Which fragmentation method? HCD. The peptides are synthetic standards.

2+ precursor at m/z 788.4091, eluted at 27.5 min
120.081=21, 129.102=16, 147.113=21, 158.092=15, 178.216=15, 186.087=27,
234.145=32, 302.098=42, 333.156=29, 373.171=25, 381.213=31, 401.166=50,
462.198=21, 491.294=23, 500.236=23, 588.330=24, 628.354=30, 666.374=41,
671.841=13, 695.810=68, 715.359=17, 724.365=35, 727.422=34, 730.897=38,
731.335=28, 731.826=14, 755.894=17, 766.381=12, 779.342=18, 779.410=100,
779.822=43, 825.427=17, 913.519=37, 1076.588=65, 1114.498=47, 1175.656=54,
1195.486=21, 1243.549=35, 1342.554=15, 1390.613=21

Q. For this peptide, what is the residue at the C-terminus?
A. That is lysine (K).

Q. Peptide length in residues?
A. The peptide has 14 residues.

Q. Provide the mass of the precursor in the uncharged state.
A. M = (m/z − 1.00728) × 2 = 1574.804 Da.

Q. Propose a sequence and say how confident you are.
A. DEGVVYSVVHRTSK
Est. probability: 99%

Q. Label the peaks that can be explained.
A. 129.102: y1-H2O; 147.113: y1; 234.145: y2; 302.098: b3; 373.171: a4; 401.166: b4; 491.294: y4; 500.236: b5; 588.330: y10 2+; 628.354: y5; 666.374: y12 2+; 671.841: b12 2+; 715.359: b13 2+; 727.422: y6; 730.897: y13 2+; 779.410: precursor-H2O 2+; 913.519: y8; 1076.588: y9; 1175.656: y10

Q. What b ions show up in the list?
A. b3, b4, b5, b12 and b13.